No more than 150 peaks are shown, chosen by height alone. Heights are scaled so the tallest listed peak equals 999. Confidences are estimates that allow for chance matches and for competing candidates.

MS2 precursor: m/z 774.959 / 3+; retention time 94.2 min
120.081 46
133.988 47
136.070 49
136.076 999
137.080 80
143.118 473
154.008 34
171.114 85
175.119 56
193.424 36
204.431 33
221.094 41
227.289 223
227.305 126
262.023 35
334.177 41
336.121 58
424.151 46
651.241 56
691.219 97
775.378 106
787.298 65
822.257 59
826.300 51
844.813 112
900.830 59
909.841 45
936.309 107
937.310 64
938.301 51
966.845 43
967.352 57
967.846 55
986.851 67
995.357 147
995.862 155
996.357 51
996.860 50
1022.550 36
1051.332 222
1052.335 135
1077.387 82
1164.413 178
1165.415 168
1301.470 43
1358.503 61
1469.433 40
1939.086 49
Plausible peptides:
#1 GLYGDEDTNGHIDNMC(+45.99)C(+45.99)FAR: very high
Explained intensity: 77%
What each peak is: y1 at 175.12, y5 at 691.22, y6 at 822.26, y7 at 936.31, y8 at 1051.33, y9 at 1164.41, y10 at 1301.47, y10²⁺ at 651.24, y11 at 1358.50, y13²⁺ at 787.30, y14²⁺ at 844.81, y16²⁺ at 966.85, y17²⁺ at 995.36, b2 at 171.11, b3 at 334.18, y17-NH3²⁺ at 986.85, a2 at 143.12, internal YG at 221.09, internal YGD at 336.12, imm. F at 120.08, imm. Y at 136.08, imm. Y isotope at 137.08, y7 isotope at 937.31, y16²⁺ isotope at 967.35, y16²⁺ 2nd isotope at 967.85, y17²⁺ isotope at 995.86, y17²⁺ 2nd isotope at 996.36, y17²⁺ 3rd isotope at 996.86, y8 isotope at 1052.34, y9 isotope at 1165.42

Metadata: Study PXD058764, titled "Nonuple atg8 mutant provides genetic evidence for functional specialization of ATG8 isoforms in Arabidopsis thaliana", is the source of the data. The sample analysed here came from Arabidopsis thaliana. The protein sample was treated with trypsin for digestion. Recorded with HCD fragmentation (instrument: Orbitrap Exploris 480).